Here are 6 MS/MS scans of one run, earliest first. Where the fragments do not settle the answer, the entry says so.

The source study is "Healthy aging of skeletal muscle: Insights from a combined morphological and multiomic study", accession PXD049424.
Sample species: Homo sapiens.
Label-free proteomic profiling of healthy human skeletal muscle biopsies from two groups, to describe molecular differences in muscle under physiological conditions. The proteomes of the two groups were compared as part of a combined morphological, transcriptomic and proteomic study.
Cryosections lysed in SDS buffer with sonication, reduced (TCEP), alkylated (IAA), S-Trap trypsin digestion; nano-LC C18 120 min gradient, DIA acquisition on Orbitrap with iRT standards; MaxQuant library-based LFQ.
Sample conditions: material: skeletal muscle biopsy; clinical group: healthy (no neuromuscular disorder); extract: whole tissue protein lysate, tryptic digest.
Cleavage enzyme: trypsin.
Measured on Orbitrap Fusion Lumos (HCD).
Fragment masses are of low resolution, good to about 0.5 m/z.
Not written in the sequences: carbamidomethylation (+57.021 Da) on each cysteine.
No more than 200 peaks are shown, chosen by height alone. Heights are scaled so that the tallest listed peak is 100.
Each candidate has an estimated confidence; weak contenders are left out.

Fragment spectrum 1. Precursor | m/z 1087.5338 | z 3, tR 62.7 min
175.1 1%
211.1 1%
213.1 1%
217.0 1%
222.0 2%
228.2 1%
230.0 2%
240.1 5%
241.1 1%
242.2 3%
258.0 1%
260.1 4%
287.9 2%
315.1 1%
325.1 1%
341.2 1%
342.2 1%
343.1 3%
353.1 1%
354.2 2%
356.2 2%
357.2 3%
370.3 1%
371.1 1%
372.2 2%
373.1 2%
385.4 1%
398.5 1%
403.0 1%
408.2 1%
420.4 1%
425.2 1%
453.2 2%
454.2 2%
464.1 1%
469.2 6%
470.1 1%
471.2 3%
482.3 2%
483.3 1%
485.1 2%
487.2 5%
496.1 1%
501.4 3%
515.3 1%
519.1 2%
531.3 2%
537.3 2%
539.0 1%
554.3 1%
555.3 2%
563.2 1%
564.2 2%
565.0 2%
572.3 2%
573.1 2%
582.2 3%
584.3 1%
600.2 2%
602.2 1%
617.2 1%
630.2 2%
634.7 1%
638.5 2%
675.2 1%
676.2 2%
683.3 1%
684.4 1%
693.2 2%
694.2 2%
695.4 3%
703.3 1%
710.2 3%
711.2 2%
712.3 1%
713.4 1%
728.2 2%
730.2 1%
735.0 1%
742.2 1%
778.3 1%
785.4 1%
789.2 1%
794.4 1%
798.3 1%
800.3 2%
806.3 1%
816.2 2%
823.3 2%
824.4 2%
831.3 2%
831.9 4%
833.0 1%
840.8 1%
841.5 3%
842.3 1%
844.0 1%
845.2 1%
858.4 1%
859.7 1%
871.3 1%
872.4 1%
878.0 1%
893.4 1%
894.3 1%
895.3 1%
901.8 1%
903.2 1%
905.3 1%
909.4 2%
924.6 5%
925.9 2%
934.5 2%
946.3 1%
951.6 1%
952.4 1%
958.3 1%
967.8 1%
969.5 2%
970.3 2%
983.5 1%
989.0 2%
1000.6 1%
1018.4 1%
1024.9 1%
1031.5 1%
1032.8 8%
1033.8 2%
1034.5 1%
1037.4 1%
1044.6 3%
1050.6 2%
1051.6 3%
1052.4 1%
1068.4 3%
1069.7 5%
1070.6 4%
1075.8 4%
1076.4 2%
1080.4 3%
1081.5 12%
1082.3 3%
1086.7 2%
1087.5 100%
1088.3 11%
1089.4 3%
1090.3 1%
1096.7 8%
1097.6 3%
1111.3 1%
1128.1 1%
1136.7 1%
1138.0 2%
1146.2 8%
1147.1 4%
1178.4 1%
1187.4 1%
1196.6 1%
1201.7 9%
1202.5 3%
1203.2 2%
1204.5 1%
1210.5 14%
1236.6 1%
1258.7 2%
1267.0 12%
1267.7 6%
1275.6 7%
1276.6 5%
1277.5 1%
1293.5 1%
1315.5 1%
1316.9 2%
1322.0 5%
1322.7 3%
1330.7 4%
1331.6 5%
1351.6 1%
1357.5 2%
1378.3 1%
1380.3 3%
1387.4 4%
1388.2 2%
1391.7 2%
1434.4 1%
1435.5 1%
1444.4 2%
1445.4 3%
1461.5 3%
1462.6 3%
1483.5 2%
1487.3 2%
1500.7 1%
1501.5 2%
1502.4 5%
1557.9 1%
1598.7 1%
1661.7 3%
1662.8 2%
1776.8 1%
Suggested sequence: EKNDLQLQVQSEADSLADAEERCEQLIK via the M+1 peak, 0.95
Chemical formula: C134H223N39O53S | Protein match: Myosin-8 (MYH8, P13535) | Protein's organism: Homo sapiens | Stretches of unproven order: E1-K2, S15-L16, A17-D18, A19-C23, I27-K28
Fragment assignments: 260.1 is y2 +IK | 373.1 is y3 +L | 501.4 is y4 +Q | 630.2 is y5 +E | 1275.6 is y10 | 1461.5 is y12 +AD | 1661.7 is y14 +SL | 831.3 is y14(2+) | 1776.8 is y15 +D | 924.6 is y16(2+) +A | 989.0 is y17(2+) +E | 1032.8 is y18(2+) +S | 1096.7 is y19(2+) +Q | 1146.2 is y20(2+) +V | 1210.5 is y21(2+) +Q | 1267.0 is y22(2+) +L | 1330.7 is y23(2+) +Q | 1387.4 is y24(2+) +L | 258.0 is b2 +EK | 372.2 is b3 +N | 487.2 is b4 +D | 600.2 is b5 +L | 728.2 is b6 +Q | 841.5 is b7 +L | 969.5 is b8 +Q | 1196.6 is b10 +VQ | 1598.7 is b14 | 1315.5 is b23(2+) | 1380.3 is b24(2+) +E | 1500.7 is b26(2+) +QL | 1187.4 is y9-17 | 240.1 is b2-18 | 354.2 is b3-18 | 469.2 is b4-18 | 582.2 is b5-18 | 230.0 is a2 | 1081.5 is parent-18(3+) | 470.1 is b4-18+i | 842.3 is b7+i | 970.3 is b8+i | 1276.6 is y10+i | 1462.6 is y12+i | 1662.8 is y14+i

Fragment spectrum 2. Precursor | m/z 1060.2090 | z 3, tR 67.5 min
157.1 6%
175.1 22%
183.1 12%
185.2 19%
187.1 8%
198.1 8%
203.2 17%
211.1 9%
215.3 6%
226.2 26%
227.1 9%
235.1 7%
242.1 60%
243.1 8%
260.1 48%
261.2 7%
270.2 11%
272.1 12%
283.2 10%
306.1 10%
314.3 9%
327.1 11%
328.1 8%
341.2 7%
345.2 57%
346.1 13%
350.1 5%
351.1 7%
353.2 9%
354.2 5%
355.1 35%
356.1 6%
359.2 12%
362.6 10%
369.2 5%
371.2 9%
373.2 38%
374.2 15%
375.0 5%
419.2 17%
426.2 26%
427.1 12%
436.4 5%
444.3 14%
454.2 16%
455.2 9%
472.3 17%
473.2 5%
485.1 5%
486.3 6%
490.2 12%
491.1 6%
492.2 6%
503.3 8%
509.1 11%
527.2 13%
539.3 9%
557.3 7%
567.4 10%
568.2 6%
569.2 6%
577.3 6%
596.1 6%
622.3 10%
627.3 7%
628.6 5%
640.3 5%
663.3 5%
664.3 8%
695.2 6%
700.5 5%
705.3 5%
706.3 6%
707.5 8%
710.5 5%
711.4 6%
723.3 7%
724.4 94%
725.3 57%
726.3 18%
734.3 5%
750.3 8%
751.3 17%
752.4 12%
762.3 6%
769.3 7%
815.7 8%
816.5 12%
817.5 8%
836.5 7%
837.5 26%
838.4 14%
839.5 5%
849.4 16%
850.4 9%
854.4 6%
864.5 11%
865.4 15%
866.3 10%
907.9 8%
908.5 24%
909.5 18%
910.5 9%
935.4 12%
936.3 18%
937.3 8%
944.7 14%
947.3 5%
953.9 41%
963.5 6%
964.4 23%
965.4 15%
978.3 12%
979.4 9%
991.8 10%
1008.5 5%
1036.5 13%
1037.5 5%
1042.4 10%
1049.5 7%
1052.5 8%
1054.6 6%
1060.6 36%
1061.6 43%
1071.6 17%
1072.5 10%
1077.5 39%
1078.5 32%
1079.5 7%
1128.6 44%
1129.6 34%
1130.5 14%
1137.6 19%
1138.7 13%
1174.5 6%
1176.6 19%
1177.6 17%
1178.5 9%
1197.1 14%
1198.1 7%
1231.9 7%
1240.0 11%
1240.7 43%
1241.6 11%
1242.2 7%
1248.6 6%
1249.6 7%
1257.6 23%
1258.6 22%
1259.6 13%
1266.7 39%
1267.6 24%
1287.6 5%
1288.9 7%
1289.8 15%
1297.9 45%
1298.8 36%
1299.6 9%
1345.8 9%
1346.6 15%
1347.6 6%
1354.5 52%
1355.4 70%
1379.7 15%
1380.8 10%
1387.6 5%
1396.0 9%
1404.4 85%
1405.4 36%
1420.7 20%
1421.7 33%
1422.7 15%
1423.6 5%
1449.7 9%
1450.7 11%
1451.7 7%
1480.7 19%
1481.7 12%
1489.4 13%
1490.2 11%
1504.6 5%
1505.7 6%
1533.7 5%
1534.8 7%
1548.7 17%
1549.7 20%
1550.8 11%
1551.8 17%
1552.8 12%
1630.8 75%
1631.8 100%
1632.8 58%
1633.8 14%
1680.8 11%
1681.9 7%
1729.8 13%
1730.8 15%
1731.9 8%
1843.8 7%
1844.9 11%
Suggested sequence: TTGIVLD(-h2o)SGDGVTHNVPIYEGYALPHAIMR, 0.40; TTGIVLDS(-h2o)GDGVTHNVPIYEGYALPHAIMR, 0.25; TTGIVLDSGD(-h2o)GVTHNVPIYEGYALPHAIMR, 0.15; TTGIVLDSGDGVT(-h2o)HNVPIYEGYALPHAIMR, 0.10
The peaks do not settle the modification site.
Fragment assignments for the leading candidate: 175.1 is y1 +R | 306.1 is y2 +M | 419.2 is y3 +I | 490.2 is y4 +A | 627.3 is y5 +H | 314.3 is y5(2+) | 724.4 is y6 +P | 362.6 is y6(2+) | 837.5 is y7 +L | 908.5 is y8 +A | 1071.6 is y9 +Y | 1128.6 is y10 +G | 1257.6 is y11 +E | 1420.7 is y12 +Y | 1533.7 is y13 +I | 1630.8 is y14 +P | 1729.8 is y15 +V | 1843.8 is y16 +N | 1297.9 is y24(2+) | 1354.5 is y25(2+) +L | 203.2 is b2 +TT | 260.1 is b3 +G | 373.2 is b4 +I | 472.3 is b5 +V | 769.3 is b8 +LD(-h2o)S | 1449.7 is b15 | 1548.7 is b16 +V | 157.1 is y1-18 | 706.3 is y6-18 | 355.1 is b4-18 | 454.2 is b5-18 | 567.4 is b6-18 | 751.3 is b8-18 | 345.2 is a4 | 444.3 is a5 | 865.4 is y15(2+) or y24(3+) | 356.1 is b4-18+i | 838.4 is y7+i | 1072.5 is y9+i | 1129.6 is y10+i | 1258.6 is y11+i | 1549.7 is b16+i | 1730.8 is y15+i

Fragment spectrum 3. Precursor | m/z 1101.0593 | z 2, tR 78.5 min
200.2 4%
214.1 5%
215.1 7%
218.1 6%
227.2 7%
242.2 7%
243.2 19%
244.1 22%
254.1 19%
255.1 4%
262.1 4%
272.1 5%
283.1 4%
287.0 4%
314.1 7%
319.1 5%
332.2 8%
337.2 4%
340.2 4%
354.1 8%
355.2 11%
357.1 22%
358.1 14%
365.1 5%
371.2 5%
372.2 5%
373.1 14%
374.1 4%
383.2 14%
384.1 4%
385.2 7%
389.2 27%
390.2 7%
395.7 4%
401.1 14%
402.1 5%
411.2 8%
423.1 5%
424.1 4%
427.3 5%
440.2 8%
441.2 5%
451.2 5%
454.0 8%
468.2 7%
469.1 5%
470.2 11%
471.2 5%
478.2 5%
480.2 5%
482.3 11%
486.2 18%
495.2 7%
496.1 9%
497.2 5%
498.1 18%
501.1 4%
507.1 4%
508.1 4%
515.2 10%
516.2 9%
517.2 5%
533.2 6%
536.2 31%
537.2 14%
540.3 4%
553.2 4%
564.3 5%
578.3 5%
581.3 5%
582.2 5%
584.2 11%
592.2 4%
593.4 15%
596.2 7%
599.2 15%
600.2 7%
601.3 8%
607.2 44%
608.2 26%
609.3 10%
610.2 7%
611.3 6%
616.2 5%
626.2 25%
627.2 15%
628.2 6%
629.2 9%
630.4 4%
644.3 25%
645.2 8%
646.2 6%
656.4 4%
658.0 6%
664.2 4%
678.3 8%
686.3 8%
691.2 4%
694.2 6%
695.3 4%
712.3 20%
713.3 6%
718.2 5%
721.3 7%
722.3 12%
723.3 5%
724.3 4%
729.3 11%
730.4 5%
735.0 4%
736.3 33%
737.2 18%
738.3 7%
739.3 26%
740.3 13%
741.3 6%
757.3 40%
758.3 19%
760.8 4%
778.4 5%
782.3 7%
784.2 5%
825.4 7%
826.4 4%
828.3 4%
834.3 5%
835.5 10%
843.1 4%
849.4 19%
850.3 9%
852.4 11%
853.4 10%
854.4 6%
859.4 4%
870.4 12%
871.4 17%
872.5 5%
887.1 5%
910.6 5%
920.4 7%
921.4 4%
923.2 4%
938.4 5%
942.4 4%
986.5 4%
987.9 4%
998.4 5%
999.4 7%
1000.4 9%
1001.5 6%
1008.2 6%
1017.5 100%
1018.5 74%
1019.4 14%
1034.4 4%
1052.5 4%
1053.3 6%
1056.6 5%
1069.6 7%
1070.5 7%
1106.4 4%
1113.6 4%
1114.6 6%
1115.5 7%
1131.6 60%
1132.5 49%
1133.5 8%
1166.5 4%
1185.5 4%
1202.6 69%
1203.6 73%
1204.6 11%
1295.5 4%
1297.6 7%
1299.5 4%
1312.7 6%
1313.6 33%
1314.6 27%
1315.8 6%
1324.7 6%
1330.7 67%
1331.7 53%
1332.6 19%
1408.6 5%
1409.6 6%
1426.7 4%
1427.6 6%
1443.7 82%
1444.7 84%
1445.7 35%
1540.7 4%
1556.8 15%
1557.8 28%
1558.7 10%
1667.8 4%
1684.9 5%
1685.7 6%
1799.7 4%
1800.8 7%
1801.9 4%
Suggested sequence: GTLEDQIIQAN(deam)PALEAFGNAK, 0.90; GTLEDQIIQ(deam)ANPALEAFGNAK, 0.05
The peaks do not settle the modification site.
Chemical formula: C96H153N25O34 | Precursor error: +1.3 ppm | Stretches of unproven order: G1-L3, A20-K21
Fragment assignments for the leading candidate: 218.1 is y2 +AK | 332.2 is y3 +N | 389.2 is y4 +G | 536.2 is y5 +F | 607.2 is y6 +A | 736.3 is y7 +E | 849.4 is y8 +L | 920.4 is y9 +A | 1017.5 is y10 +P | 1132.5 is y11 +N(deam) | 1203.6 is y12 +A | 1331.7 is y13 +Q | 1444.7 is y14 +I | 1557.8 is y15 +I | 1800.8 is y17 +DQ | 272.1 is b3 +GTL | 401.1 is b4 +E | 516.2 is b5 +D | 644.3 is b6 +Q | 757.3 is b7 +I | 870.4 is b8 +I | 998.4 is b9 +Q | 1069.6 is b10 +A | 999.4 is y10-18 | 1000.4 is y10-17 | 1114.6 is y11-18 | 1115.5 is y11-17 | 1185.5 is y12-18 | 593.4 is y12-18(2+) | 1426.7 is y14-18 | 1540.7 is y15-17 | 254.1 is b3-18 | 383.2 is b4-18 | 498.1 is b5-18 | 626.2 is b6-18 | 739.3 is b7-18 | 852.4 is b8-18 | 1052.5 is b10-17 | 1166.5 is b11-18 | 244.1 is a3 | 373.1 is a4 | 616.2 is a6 | 729.3 is a7 | 384.1 is b4-18+i | 390.2 is y4+i | 402.1 is b4+i | 537.2 is y5+i | 645.2 is b6+i | 737.2 is y7+i | 758.3 is b7+i | 850.3 is y8+i | 921.4 is y9+i | 1001.5 is y10-17+i | 1018.5 is y10+i | 1133.5 is y11+i | 1204.6 is y12+i | 1332.6 is y13+i | 1445.7 is y14+i | 1558.7 is y15+i | 1801.9 is y17+i

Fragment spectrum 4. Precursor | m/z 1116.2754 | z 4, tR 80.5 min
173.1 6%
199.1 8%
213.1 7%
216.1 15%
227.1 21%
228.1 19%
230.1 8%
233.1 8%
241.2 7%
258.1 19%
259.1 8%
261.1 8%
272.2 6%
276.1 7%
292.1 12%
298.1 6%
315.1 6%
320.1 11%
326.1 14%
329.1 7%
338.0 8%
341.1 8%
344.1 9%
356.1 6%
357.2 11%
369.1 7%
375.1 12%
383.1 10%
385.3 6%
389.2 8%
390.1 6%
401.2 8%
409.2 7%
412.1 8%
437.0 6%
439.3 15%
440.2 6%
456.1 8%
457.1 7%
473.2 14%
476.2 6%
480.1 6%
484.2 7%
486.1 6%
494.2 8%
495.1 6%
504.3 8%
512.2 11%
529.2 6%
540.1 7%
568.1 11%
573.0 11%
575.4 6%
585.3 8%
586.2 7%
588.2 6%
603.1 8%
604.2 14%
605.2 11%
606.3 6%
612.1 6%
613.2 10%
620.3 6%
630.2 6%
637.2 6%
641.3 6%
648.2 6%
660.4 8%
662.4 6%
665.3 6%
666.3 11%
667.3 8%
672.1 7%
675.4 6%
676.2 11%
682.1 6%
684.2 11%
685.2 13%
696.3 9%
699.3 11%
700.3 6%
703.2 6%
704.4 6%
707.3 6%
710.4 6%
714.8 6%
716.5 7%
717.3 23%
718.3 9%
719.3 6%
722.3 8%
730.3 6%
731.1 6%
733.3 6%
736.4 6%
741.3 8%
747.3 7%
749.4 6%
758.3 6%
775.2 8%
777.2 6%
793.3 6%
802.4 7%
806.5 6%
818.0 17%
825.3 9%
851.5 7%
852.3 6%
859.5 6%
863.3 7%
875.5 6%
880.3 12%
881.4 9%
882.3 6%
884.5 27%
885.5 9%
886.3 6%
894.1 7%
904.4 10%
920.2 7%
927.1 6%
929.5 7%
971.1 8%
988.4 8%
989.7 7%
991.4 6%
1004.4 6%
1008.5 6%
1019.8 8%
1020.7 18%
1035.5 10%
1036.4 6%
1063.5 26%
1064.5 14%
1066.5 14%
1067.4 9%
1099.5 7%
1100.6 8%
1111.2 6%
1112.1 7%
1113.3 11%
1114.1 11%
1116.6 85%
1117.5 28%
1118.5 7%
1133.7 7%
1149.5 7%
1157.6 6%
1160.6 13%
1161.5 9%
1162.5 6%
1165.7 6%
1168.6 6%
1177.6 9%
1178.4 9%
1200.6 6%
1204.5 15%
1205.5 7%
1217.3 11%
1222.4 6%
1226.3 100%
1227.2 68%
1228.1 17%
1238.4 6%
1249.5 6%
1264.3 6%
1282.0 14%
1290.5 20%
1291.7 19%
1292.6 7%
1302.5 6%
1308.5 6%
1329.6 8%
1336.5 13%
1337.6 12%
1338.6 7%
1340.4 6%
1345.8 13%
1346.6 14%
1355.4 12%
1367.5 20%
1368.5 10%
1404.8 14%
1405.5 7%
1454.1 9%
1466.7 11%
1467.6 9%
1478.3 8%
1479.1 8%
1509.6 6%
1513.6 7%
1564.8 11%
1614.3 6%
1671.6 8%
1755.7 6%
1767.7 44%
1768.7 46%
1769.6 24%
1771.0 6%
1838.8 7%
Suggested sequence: SQQEMLYQTQ(deam)VTAFVQEPKVGETAPGFVYSEYEKEYEK, 0.25; SQQEMLYQTQVTAFVQEPKVGETAPGFVYSEYEKEYEK via the M+1 peak, 0.25; SQQEMLYQ(deam)TQVTAFVQEPKVGETAPGFVYSEYEKEYEK, 0.20; SQQEMLYQTQVTAFVQ(deam)EPKVGETAPGFVYSEYEKEYEK, 0.15
Deamidation and a 13C precursor both add about 1 Da.
Protein match: Titin (TTN, Q8WZ42) | Protein's organism: Homo sapiens
Fragment assignments for the leading candidate: 276.1 is y2 +EK | 439.3 is y3 +Y | 568.1 is y4 +E | 696.3 is y5 +K | 825.3 is y6 +E | 988.4 is y7 +Y | 1204.5 is y9 +SE | 1367.5 is y10 +Y | 1466.7 is y11 +V | 1767.7 is y14 +PGF | 884.5 is y14(2+) | 1838.8 is y15 +A | 1063.5 is y18(2+) +GET | 1113.3 is y19(2+) +V | 1290.5 is y22(2+) +EPK | 216.1 is b2 +SQ | 344.1 is b3 +Q | 473.2 is b4 +E | 604.2 is b5 +M | 717.3 is b6 +L | 880.3 is b7 +Y | 1008.5 is b8 +Q | 1238.4 is b10 +TQ(deam) | 1755.7 is b15 | 1099.5 is y8-18 | 199.1 is b2-17 | 326.1 is b3-18 | 699.3 is b6-18 | 863.3 is b7-17 | 991.4 is b8-17 | 718.3 is b6+i | 1205.5 is y9+i | 1368.5 is y10+i | 1467.6 is y11+i | 1768.7 is y14+i

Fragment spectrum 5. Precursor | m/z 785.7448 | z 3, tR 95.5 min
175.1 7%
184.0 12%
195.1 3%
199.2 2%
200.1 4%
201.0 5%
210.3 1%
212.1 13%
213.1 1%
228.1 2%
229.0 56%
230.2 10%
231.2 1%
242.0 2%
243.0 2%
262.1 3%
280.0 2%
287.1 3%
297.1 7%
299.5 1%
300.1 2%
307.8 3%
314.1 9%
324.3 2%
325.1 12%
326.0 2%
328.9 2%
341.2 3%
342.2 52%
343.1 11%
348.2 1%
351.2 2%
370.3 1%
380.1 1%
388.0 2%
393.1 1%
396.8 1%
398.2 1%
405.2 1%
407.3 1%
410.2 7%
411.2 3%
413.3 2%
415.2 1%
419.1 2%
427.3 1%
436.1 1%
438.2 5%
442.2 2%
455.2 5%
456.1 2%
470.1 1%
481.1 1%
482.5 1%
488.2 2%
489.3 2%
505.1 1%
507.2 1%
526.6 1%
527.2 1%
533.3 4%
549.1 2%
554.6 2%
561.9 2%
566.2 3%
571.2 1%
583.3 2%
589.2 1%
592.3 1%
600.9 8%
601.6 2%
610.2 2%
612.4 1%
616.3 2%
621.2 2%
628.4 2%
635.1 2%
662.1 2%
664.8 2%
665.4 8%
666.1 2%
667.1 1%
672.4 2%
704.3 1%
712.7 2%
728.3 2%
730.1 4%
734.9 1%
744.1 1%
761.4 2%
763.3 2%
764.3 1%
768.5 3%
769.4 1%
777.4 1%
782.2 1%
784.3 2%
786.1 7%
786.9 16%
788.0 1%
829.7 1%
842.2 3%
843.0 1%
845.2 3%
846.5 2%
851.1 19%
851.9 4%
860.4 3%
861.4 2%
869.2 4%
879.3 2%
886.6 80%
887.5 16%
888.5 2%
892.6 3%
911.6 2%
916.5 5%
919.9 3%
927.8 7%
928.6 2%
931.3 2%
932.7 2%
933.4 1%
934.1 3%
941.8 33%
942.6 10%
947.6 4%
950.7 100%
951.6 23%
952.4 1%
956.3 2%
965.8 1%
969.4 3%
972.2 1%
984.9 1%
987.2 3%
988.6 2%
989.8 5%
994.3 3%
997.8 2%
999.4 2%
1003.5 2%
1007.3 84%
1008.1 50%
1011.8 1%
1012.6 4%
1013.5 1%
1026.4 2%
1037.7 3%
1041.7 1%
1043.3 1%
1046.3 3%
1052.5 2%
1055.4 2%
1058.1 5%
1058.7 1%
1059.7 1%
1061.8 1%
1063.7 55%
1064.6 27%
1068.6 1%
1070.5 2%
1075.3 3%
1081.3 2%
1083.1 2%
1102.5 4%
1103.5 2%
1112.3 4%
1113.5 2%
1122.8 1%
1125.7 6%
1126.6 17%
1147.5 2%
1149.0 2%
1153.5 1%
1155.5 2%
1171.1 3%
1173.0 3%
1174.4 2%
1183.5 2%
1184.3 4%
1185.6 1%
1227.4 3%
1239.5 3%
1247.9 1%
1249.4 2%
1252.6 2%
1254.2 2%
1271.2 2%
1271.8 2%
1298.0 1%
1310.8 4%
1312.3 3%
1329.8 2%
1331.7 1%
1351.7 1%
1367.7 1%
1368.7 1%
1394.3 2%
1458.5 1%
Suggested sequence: NNLLQAELEELRAVVEQTER via the M+1 peak, 0.70; NNLLQ(deam)AELEELRAVVEQTER, 0.15
Deamidation and a 13C precursor both add about 1 Da.
Fragment assignments for the leading candidate: 175.1 is y1 +R | 533.3 is y4 +QTE | 761.4 is y6 +VE | 860.4 is y7 +V | 600.9 is y10(2+) +LRA | 665.4 is y11(2+) +E | 730.1 is y12(2+) +E | 851.1 is y14(2+) +EL | 886.6 is y15(2+) +A | 950.7 is y16(2+) +Q | 1007.3 is y17(2+) +L | 1063.7 is y18(2+) +L | 229.0 is b2 +NN | 342.2 is b3 +L | 455.2 is b4 +L | 583.3 is b5 +Q | 911.6 is b16(2+) | 212.1 is b2-17 | 325.1 is b3-17 | 314.1 is a3 | 1126.6 is a10 | 456.1 is b4+i | 861.4 is y7+i

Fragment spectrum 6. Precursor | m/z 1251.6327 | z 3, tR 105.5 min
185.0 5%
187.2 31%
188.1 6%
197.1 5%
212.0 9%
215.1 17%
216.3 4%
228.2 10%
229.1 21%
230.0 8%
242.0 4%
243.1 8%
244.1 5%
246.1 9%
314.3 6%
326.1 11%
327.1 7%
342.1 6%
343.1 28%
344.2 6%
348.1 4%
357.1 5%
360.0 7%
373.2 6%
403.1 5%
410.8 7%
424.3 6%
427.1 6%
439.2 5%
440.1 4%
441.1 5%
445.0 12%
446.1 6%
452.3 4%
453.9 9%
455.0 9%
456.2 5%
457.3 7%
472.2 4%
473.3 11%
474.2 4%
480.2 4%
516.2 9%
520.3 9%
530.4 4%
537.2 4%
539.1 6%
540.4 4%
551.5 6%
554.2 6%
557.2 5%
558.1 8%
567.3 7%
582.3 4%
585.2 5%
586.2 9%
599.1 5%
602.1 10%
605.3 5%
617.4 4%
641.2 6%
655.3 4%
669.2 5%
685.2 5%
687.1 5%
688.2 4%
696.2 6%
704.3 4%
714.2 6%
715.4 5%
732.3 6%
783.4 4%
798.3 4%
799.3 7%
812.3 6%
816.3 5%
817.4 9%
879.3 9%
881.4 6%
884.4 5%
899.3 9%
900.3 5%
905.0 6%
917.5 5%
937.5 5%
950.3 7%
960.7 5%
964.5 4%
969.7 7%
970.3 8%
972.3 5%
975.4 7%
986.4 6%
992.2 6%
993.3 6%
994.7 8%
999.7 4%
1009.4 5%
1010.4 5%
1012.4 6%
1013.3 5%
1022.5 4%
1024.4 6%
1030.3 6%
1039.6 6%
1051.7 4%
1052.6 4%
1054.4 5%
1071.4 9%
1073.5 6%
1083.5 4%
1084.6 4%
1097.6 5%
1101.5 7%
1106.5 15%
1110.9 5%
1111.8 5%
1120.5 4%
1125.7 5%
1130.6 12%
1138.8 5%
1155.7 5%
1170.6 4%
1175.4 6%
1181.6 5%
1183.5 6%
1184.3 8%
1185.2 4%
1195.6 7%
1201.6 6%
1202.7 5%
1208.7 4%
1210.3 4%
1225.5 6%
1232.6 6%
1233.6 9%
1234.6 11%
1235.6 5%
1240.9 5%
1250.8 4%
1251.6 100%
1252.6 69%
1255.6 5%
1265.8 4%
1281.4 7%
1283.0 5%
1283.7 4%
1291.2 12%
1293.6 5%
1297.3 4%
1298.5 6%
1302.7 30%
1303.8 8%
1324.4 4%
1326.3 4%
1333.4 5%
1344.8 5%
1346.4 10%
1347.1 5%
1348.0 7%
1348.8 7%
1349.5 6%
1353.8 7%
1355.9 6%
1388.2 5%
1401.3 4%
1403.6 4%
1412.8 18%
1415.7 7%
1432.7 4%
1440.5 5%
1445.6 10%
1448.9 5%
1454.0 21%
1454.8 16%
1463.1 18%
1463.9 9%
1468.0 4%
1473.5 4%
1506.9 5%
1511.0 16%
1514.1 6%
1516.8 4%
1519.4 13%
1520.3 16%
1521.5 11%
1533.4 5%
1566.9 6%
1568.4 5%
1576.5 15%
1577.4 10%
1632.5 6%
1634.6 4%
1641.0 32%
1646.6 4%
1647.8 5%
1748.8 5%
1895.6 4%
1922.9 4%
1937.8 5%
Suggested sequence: TIDDLEETLASAKEEN(deam)VEIHQTLDQTLLELNNL, 0.55; TIDDLEETLASAKEENVEIHQ(deam)TLDQTLLELNNL, 0.30
The peaks do not settle the modification site.
Fragment assignments for the leading candidate: 246.1 is y2 +NL | 360.0 is y3 +N | 473.3 is y4 +L | 602.1 is y5 +E | 1054.4 is y18(2+) | 215.1 is b2 +TI | 445.0 is b4 +DD | 558.1 is b5 +L | 816.3 is b7 +EE | 917.5 is b8 +T | 1101.5 is b10 +LA | 1516.8 is b14 | 1051.7 is b19(2+) | 1234.6 is b22(2+) +HQT | 1291.2 is b23(2+) +L | 1412.8 is b25(2+) +DQ | 1463.1 is b26(2+) +T | 1519.4 is b27(2+) +L | 1576.5 is b28(2+) +L | 1641.0 is b29(2+) +E | 228.2 is y2-18 | 197.1 is b2-18 | 427.1 is b4-18 | 669.2 is b6-18 | 798.3 is b7-18 | 1012.4 is b9-18 | 1083.5 is b10-18 | 187.2 is a2 | 474.2 is y4+i | 1013.3 is b9-18+i